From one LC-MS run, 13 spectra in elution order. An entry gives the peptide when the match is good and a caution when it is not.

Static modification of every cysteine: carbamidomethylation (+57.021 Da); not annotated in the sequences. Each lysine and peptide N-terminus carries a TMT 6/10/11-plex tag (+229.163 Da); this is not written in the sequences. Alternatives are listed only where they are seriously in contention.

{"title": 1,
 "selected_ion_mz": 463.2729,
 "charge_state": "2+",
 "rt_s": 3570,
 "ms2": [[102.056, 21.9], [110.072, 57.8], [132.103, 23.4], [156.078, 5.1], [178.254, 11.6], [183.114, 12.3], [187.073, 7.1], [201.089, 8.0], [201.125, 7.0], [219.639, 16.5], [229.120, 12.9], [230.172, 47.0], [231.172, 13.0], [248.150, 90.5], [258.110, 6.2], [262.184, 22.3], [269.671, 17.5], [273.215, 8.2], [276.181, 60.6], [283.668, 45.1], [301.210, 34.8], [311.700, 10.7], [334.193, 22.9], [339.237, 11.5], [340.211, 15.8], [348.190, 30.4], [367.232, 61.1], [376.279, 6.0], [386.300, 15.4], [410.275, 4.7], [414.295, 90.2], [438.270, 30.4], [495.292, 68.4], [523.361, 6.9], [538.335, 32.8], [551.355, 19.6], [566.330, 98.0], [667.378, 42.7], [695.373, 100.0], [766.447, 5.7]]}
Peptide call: AIHAGEV 0.95
Theoretical neutral mass: 924.5232 Da | Precursor mass error: +8.7 ppm | Share of listed intensity explained: 29% | Order taken from the database: E6-V7
Matched peaks: imm(E) at 102.056, imm(H) at 110.072, y2-18 at 229.120, tag ion at 230.172, internal AGE at 258.110, a1 at 273.215, b1 at 301.210, b4^2+ at 311.700, b5^2+ at 340.211, a2 at 386.300, b2 at 414.295, a3 at 523.361, b3 at 551.355

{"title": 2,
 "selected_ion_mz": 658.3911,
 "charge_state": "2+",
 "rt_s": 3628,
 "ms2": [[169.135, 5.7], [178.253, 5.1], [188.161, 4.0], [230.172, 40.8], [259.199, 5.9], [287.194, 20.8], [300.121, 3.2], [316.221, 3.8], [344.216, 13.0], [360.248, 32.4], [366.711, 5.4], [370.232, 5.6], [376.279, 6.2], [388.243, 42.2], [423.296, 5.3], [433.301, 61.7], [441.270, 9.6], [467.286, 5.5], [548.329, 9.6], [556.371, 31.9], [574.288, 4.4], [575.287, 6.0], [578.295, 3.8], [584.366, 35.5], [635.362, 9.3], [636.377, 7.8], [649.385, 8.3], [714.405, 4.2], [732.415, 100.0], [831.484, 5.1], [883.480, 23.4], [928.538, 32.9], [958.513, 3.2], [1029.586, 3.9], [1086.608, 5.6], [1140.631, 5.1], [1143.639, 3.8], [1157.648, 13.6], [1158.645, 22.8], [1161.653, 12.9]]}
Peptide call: GTPVPSDGK 0.99
Theoretical neutral mass: 1314.7549 Da | Precursor mass error: +9.7 ppm | Share of listed intensity explained: 78% | Order taken from the database: none
Matched peaks: tag ion at 230.172, a1 at 259.199, b1 at 287.194, internal PSD at 300.121, a2 at 360.248, y5^2+ at 366.711, b2-18 at 370.232, y1 at 376.279, b2 at 388.243, y2 at 433.301, b3-18 at 467.286, y3 at 548.329, a4 at 556.371, b4 at 584.366, y4 at 635.362, p-18^2+ at 649.385, y5-18 at 714.405, y5 at 732.415, y6 at 831.484, b7 at 883.480, y7 at 928.538, y8 at 1029.586

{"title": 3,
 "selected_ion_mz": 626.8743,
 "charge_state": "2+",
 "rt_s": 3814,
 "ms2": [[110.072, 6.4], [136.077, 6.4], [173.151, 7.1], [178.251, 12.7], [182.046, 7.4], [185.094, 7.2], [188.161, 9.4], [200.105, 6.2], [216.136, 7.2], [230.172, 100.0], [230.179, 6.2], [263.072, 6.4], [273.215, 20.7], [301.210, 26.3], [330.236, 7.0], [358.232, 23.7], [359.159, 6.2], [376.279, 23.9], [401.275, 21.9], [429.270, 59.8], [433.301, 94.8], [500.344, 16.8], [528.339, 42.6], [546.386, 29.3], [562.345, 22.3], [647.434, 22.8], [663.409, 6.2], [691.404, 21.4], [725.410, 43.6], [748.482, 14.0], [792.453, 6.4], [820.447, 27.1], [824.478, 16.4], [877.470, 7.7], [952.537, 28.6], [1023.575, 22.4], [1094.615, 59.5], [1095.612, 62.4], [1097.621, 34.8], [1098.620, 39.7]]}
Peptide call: AGAVYEGK 0.99
Theoretical neutral mass: 1251.7229 Da | Precursor mass error: +8.9 ppm | Share of listed intensity explained: 63% | Order taken from the database: none
Matched peaks: imm(Y) at 136.077, tag ion at 230.172, a1 at 273.215, b1 at 301.210, a2 at 330.236, b2 at 358.232, y1 at 376.279, a3 at 401.275, b3 at 429.270, y2 at 433.301, a4 at 500.344, b4 at 528.339, y3 at 562.345, a5 at 663.409, b5 at 691.404, y4 at 725.410, a6 at 792.453, b6 at 820.447, y5 at 824.478, b7 at 877.470, y7 at 952.537

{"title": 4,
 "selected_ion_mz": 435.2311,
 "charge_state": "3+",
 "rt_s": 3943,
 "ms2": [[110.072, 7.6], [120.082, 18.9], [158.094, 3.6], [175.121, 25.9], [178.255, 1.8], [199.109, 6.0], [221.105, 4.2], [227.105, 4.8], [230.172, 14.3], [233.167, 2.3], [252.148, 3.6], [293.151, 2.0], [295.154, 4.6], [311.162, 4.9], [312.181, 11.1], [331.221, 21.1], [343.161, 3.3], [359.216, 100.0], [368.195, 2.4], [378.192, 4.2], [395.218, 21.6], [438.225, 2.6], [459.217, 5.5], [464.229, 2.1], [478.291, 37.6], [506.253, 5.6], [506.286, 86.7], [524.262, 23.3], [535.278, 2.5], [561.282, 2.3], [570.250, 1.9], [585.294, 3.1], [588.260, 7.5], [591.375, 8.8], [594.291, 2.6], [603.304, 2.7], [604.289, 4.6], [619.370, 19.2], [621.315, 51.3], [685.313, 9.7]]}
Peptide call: EFLPEM(+15.99)HR 0.99
Theoretical neutral mass: 1302.6593 Da | Precursor mass error: +9.3 ppm | Share of listed intensity explained: 91% | Order taken from the database: none
Matched peaks: imm(H) at 110.072, imm(F) at 120.082, y1-17 at 158.094, y1 at 175.121, internal PE-28 at 199.109, internal PE at 227.105, tag ion at 230.172, y2-17 at 295.154, y5-64^2+ at 311.162, y2 at 312.181, a1 at 331.221, y5^2+ at 343.161, b1 at 359.216, y3-64 at 395.218, y3 at 459.217, y7-18^2+ at 464.229, a2 at 478.291, b2 at 506.286, y4-64 at 524.262, y4-18 at 570.250, y4 at 588.260, a3 at 591.375, b3 at 619.370, y5-64 at 621.315, y5 at 685.313

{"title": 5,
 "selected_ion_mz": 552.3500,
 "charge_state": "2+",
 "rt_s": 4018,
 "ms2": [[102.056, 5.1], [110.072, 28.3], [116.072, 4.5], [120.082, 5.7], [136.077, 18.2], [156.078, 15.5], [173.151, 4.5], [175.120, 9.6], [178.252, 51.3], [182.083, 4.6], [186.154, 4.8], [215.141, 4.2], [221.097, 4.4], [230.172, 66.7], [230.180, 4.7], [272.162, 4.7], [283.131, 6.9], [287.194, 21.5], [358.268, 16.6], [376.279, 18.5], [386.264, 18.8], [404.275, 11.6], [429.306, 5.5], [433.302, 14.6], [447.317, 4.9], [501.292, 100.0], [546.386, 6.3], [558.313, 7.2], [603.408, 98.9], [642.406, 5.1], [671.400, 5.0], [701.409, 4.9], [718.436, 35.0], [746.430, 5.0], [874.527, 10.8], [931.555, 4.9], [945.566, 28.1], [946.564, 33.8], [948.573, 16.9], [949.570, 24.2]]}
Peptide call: GVDGAVK 0.55; GDVGAVK 0.20
The order of two neighbouring residues is in doubt.
Matched peaks (top candidate): tag ion at 230.172, b1 at 287.194, a2 at 358.268, y1 at 376.279, b2 at 386.264, b3 at 501.292, y3 at 546.386, b4 at 558.313, y4 at 603.408, y5-17 at 701.409, y5 at 718.436

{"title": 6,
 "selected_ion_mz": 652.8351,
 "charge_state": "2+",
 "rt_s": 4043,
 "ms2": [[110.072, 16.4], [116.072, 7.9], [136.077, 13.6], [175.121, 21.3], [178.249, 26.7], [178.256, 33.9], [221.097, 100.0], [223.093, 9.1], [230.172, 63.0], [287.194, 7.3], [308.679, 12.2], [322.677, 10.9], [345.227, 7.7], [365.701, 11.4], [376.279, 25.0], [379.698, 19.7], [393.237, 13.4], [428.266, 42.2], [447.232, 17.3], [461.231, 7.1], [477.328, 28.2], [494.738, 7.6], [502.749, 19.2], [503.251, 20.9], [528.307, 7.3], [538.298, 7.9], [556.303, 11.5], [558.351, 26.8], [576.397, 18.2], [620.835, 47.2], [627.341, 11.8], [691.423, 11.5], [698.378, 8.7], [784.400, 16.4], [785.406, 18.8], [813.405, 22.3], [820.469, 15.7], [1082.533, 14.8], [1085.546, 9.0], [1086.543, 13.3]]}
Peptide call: YYAADM(+15.99)GLR 0.90
Theoretical neutral mass: 1303.6434 Da | Precursor mass error: +9.4 ppm | Share of listed intensity explained: 36% | Order taken from the database: G7-L8
Matched peaks: imm(Y) at 136.077, y1 at 175.121, tag ion at 230.172, y3 at 345.227, b1 at 393.237, y4-64 at 428.266, a2 at 528.307, b2 at 556.303, p-64^2+ at 620.835, b3 at 627.341, b4 at 698.378, a5 at 785.406, b5 at 813.405

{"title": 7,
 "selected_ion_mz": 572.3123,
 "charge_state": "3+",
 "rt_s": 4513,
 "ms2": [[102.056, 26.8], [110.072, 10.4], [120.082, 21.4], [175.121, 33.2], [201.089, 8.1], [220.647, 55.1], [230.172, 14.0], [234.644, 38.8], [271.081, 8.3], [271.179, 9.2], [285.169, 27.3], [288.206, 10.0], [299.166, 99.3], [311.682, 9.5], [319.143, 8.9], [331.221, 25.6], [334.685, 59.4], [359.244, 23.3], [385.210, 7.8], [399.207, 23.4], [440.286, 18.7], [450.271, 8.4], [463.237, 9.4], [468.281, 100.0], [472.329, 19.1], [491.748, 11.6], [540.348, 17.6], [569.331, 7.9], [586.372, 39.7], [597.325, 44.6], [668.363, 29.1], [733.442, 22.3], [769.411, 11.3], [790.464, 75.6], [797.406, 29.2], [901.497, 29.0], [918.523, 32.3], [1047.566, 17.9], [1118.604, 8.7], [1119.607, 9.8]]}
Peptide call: THEAEQGFNLALR 0.99
Theoretical neutral mass: 1713.9001 Da | Precursor mass error: +8.7 ppm | Share of listed intensity explained: 88% | Order taken from the database: none
Matched peaks: imm(E) at 102.056, imm(H) at 110.072, imm(F) at 120.082, y1 at 175.121, internal EA at 201.089, tag ion at 230.172, b2^2+ at 234.644, y2-17 at 271.179, y2 at 288.206, b3^2+ at 299.166, internal GFN at 319.143, b1 at 331.221, b4^2+ at 334.685, y3 at 359.244, b5^2+ at 399.207, a2 at 440.286, b2-18 at 450.271, b6^2+ at 463.237, b2 at 468.281, y4 at 472.329, b7^2+ at 491.748, a3 at 569.331, y5 at 586.372, b3 at 597.325, b4 at 668.363, y6 at 733.442, a5 at 769.411, y7 at 790.464, b5 at 797.406, y8-17 at 901.497, y8 at 918.523, y9 at 1047.566, y10 at 1118.604, y10 M+1 at 1119.607

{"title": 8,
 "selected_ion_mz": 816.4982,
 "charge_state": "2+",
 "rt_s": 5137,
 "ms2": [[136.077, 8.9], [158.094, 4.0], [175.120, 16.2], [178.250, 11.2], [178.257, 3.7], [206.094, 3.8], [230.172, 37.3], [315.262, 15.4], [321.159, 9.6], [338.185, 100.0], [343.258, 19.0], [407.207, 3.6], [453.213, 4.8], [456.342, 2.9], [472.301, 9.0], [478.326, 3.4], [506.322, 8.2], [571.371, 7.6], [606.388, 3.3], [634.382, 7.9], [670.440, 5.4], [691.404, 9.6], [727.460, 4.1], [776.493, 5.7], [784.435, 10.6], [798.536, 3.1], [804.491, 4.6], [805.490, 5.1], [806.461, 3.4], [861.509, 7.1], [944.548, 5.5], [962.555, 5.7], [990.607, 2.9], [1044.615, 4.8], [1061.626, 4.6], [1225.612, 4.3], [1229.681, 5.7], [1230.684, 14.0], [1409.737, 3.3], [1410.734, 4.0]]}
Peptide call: LEVVGVTGTNGK 0.99
Theoretical neutral mass: 1630.9660 Da | Precursor mass error: +9.7 ppm | Share of listed intensity explained: 30% | Order taken from the database: T7-K12
Matched peaks: tag ion at 230.172, a1 at 315.262, b1 at 343.258, b2 at 472.301, b3 at 571.371, b4 at 670.440, b5 at 727.460, y6 at 806.461, y8-18 at 944.548, y8 at 962.555, y9 at 1061.626

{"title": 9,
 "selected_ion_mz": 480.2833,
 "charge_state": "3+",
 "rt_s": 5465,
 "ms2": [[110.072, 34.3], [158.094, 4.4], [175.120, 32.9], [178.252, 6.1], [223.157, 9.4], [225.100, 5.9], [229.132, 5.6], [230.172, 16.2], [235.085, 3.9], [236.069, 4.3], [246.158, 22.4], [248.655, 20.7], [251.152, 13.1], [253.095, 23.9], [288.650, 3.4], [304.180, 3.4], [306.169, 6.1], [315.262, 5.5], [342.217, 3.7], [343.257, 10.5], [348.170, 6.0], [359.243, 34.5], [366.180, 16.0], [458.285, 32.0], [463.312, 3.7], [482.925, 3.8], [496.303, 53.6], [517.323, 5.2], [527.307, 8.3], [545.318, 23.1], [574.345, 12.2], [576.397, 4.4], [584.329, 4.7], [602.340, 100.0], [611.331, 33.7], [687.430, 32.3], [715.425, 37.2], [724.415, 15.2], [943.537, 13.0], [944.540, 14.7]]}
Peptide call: LDSGLLDHLAR 0.99
Theoretical neutral mass: 1437.8143 Da | Precursor mass error: +9.6 ppm | Share of listed intensity explained: 94% | Order taken from the database: none
Matched peaks: imm(H) at 110.072, y1-17 at 158.094, y1 at 175.120, internal HL-28 at 223.157, internal DH-28 at 225.100, y2-17 at 229.132, tag ion at 230.172, y2 at 246.158, y4^2+ at 248.655, internal HL at 251.152, internal DH at 253.095, y5^2+ at 306.169, a1 at 315.262, y3-17 at 342.217, b1 at 343.257, y3 at 359.243, internal LDH at 366.180, b2 at 458.285, y4 at 496.303, a3 at 517.323, b3-18 at 527.307, b3 at 545.318, a4 at 574.345, b4-18 at 584.329, b4 at 602.340, y5 at 611.331, a5 at 687.430, b5 at 715.425, y6 at 724.415, b7 at 943.537, b7 M+1 at 944.540

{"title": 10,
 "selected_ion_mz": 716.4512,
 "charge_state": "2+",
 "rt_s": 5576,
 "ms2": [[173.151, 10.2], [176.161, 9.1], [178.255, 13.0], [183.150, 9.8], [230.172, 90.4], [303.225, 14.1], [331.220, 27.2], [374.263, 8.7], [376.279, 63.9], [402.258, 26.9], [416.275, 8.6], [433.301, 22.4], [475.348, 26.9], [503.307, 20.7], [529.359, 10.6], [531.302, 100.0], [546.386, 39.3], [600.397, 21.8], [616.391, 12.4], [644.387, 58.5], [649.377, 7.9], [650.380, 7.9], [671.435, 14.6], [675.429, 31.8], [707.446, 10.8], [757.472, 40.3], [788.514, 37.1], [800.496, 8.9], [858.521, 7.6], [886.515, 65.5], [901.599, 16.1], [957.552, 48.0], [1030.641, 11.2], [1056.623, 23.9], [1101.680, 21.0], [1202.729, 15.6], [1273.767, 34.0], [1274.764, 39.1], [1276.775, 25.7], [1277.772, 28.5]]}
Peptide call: TAEILEAVK 0.99
Theoretical neutral mass: 1430.8750 Da | Precursor mass error: +8.9 ppm | Share of listed intensity explained: 75% | Order taken from the database: none
Matched peaks: tag ion at 230.172, a1 at 303.225, b1 at 331.220, a2 at 374.263, y1 at 376.279, b2 at 402.258, y2 at 475.348, a3 at 503.307, y3-17 at 529.359, b3 at 531.302, y3 at 546.386, a4 at 616.391, b4 at 644.387, y4 at 675.429, p-18^2+ at 707.446, b5 at 757.472, y5 at 788.514, a6 at 858.521, b6 at 886.515, y6 at 901.599, b7 at 957.552, y7 at 1030.641, b8 at 1056.623, y8 at 1101.680

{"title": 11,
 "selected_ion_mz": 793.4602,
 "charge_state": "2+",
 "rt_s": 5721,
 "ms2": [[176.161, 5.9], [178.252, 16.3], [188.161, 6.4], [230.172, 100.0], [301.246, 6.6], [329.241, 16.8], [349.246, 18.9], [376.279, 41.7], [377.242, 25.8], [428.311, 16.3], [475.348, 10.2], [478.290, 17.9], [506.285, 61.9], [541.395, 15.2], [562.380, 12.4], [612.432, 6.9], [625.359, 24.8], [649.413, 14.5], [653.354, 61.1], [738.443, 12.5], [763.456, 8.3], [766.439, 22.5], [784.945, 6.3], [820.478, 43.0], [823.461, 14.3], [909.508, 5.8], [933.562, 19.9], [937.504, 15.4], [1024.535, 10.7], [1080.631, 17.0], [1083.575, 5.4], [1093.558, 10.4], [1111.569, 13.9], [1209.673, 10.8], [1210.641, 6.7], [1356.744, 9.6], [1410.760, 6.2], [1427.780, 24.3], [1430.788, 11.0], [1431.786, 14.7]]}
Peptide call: FEFIGNSSVK 0.99
Theoretical neutral mass: 1584.8917 Da | Precursor mass error: +8.9 ppm | Share of listed intensity explained: 80% | Order taken from the database: none
Matched peaks: tag ion at 230.172, a1 at 349.246, y1 at 376.279, b1 at 377.242, y2 at 475.348, a2 at 478.290, b2 at 506.285, y3 at 562.380, a3 at 625.359, y4 at 649.413, b3 at 653.354, a4 at 738.443, y5 at 763.456, b4 at 766.439, p-17^2+ at 784.945, y6 at 820.478, b5 at 823.461, a6 at 909.508, y7 at 933.562, b6 at 937.504, b7 at 1024.535, y8 at 1080.631, a8 at 1083.575, b8-18 at 1093.558, b8 at 1111.569, y9 at 1209.673, b9 at 1210.641

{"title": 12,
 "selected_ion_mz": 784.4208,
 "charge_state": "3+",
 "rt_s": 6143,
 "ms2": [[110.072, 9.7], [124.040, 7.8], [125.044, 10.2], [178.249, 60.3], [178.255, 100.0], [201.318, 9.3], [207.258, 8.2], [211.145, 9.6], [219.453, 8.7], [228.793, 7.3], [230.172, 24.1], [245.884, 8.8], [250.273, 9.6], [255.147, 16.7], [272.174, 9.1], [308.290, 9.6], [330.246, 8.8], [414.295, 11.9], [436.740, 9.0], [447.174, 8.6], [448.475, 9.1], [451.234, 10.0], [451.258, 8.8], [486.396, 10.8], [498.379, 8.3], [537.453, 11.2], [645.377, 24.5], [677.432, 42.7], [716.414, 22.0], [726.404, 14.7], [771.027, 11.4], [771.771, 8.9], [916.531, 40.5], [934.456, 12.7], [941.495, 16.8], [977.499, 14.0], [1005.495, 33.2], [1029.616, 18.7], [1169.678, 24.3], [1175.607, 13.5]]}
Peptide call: ALM(+15.99)NDSGAIGM(+15.99)ITVAPLYPR 0.90
Theoretical neutral mass: 2350.2228 Da | Precursor mass error: +7.6 ppm | Share of listed intensity explained: 42% | Order taken from the database: A1-L2, M3-G7, I9-G10, T13-V14, P16-Y18, P19-R20
Matched peaks: tag ion at 230.172, y2-17 at 255.147, y2 at 272.174, b2 at 414.295, y5 at 645.377, y6 at 716.414, b5-64 at 726.404, y8 at 916.531, b7 at 934.456, b8-64 at 941.495, a8 at 977.499, b8 at 1005.495, y9 at 1029.616, y11-64 at 1169.678, b10 at 1175.607

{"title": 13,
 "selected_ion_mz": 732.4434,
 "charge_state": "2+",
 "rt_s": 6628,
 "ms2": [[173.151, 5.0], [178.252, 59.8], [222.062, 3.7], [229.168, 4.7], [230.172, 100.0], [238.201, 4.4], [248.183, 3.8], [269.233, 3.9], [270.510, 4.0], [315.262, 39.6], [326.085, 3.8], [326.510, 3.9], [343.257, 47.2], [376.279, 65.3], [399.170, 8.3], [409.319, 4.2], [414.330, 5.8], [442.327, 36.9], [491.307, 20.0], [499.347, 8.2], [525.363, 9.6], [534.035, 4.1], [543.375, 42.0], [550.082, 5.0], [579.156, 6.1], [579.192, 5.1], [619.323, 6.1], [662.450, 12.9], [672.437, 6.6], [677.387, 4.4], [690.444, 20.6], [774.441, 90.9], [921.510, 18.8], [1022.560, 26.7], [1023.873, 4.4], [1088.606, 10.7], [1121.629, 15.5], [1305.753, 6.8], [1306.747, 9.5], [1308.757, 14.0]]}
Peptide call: IVTFPWDK 0.99
Theoretical neutral mass: 1462.8590 Da | Precursor mass error: +9.1 ppm | Share of listed intensity explained: 77% | Order taken from the database: none
Matched peaks: tag ion at 230.172, a1 at 315.262, b1 at 343.257, y1 at 376.279, internal PWD at 399.170, a2 at 414.330, b2 at 442.327, y2 at 491.307, b3-18 at 525.363, b3 at 543.375, a4 at 662.450, b4-18 at 672.437, y3 at 677.387, b4 at 690.444, y4 at 774.441, y5 at 921.510, y6 at 1022.560, b7 at 1088.606, y7 at 1121.629

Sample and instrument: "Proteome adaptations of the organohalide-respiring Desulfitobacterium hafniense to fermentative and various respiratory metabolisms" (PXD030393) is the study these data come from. The origin of the sample is Desulfitobacterium hafniense DCB-2. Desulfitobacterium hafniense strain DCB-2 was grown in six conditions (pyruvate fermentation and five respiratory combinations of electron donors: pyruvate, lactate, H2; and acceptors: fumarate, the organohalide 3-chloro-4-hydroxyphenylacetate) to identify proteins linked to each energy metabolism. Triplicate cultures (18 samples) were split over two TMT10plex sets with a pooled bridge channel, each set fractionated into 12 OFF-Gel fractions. Experimental condition: strain: DCB-2; material: cells; extract: OFF-Gel peptide fraction; fraction: 04. Enzyme used for proteolysis: trypsin. Spectra were recorded on Orbitrap Fusion Lumos using HCD fragmentation.